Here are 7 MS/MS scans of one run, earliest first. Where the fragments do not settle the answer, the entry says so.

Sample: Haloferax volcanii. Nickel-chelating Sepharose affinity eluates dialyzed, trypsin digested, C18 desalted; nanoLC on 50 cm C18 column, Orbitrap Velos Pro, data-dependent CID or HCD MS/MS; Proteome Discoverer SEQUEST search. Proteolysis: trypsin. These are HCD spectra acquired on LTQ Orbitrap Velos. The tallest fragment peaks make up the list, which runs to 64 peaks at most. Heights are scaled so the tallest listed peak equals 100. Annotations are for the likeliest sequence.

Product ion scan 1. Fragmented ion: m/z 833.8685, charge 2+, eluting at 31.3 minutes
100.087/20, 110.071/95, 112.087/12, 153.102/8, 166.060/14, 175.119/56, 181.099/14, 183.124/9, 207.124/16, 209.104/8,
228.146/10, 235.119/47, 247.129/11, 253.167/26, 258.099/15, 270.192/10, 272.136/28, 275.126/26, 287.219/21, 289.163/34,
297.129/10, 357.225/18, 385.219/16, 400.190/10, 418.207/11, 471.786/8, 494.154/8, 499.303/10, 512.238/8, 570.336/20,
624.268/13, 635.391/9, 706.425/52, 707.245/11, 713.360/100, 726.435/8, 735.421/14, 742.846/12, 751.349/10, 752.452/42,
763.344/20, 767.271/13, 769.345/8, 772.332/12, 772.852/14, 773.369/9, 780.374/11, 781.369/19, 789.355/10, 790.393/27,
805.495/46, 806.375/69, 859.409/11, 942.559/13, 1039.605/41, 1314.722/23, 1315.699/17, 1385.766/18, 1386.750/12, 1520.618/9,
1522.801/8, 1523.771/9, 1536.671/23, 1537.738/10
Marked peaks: nothing assigned
Likeliest peptide: not identified

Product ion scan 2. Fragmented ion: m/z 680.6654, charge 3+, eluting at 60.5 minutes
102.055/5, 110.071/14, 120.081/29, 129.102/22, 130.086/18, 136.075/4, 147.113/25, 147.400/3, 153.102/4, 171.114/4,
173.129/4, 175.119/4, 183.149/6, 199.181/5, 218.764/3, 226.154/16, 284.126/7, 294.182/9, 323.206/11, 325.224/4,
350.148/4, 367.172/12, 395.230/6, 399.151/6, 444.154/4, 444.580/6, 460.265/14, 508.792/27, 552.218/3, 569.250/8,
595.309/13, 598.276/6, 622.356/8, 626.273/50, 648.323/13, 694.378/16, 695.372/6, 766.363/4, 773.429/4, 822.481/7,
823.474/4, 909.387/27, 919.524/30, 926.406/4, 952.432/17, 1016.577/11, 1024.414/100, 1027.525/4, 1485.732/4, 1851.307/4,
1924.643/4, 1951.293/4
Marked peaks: nothing assigned
Likeliest peptide: not identified

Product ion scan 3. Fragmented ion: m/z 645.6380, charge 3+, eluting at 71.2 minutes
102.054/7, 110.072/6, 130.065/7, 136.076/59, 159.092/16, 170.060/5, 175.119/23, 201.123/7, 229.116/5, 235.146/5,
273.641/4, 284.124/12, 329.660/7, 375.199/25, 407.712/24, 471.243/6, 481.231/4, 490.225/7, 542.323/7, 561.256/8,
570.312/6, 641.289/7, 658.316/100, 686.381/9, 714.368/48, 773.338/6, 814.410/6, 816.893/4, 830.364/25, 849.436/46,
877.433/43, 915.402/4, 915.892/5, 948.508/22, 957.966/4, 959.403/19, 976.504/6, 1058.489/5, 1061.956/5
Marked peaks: nothing assigned
Likeliest peptide: none found

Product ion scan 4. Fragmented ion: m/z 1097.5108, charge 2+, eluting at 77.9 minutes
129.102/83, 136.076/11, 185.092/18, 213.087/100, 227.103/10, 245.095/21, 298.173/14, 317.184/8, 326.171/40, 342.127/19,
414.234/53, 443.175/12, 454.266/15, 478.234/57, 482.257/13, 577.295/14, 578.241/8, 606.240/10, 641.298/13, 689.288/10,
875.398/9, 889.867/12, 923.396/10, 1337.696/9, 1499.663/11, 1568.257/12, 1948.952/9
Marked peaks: 478.234 [y4]; 641.298 [y5 +Y]; 875.398 [y7 +SF]; 454.266 [b4]; 129.102 [y1-H2O]; 317.184 [y3-CH4SO]; 414.234 [y4-CH4SO]; 577.295 [y5-CH4SO]; 136.076 [imm Y]
Likeliest peptide: LKPDIPEDTYM(ox)SFYPM(ox)SK (about even, 60%)

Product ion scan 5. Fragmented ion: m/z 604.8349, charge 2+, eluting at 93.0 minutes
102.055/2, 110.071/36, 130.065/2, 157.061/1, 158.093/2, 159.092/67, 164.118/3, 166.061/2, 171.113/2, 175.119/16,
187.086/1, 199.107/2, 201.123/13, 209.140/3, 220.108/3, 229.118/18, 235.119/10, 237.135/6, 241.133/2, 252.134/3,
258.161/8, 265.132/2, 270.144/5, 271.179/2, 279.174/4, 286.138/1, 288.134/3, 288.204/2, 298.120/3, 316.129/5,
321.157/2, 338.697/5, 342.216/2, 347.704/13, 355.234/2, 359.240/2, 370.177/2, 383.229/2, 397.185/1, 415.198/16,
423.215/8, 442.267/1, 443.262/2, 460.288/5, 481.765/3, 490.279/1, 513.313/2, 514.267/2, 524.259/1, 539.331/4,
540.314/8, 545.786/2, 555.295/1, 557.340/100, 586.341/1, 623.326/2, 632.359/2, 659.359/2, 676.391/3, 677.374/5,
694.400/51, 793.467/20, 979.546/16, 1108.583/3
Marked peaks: nothing assigned
Likeliest peptide: unassigned

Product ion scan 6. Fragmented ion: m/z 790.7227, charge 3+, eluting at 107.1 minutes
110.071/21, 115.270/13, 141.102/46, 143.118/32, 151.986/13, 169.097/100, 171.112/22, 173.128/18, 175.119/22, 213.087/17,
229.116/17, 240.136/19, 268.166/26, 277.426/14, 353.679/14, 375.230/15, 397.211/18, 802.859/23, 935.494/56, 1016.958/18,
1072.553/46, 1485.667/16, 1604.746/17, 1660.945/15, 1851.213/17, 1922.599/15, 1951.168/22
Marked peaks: nothing assigned
Likeliest peptide: unassigned

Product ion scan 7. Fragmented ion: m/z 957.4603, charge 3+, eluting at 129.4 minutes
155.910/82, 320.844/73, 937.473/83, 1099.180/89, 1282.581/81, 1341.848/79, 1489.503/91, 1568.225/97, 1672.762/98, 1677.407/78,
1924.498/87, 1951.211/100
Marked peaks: 937.473 [y8]; 1282.581 [y11 +TED]; 1672.762 [y15]
Likeliest peptide: SPAGTASGELVDLGYGLTEDFDRDLSGK (about even, 60%)